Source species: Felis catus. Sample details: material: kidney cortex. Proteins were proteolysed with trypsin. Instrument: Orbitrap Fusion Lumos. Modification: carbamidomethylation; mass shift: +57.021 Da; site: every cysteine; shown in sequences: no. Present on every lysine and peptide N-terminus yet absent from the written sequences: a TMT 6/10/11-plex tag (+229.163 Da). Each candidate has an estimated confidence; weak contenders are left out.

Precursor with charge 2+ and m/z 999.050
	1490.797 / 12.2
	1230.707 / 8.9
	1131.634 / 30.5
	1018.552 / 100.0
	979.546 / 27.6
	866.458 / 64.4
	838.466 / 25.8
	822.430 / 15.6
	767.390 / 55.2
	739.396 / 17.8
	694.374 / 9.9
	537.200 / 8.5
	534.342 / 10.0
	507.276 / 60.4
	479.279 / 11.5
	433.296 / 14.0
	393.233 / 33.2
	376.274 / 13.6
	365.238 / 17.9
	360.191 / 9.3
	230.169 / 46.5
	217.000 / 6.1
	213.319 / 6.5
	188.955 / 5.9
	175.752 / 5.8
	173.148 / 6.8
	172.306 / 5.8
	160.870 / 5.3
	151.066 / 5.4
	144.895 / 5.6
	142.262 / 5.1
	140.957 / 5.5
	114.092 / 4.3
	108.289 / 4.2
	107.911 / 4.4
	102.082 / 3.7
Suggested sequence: YNPYVLPVQCTGK
Estimated confidence: 99%
Modified residues: only the fixed ones | Chemical formula: C86[13C]8H147N19[15N]2O24S | Bonds covered: 10 of 12 | From protein: Sodium/potassium-transporting ATPase subunit beta (ATP1B1, A0ABI7W9M3) | Position in protein: 204-216 | Species: Felis catus | Residues the ladder does not order: P3-Y4, P7-V8
Assignments: 230.17 is intact tag, 360.19 is int(PYV), 365.24 is a1, 376.27 is y1, 393.23 is b1, 433.30 is y2, 479.28 is a2, 507.28 is b2, 534.34 is y3, 694.37 is y4, 739.40 is a4, 767.39 is b4, 822.43 is y5, 838.47 is a5, 866.46 is b5, 979.55 is b6, 1018.55 is y7, 1131.63 is y8, 1230.71 is y9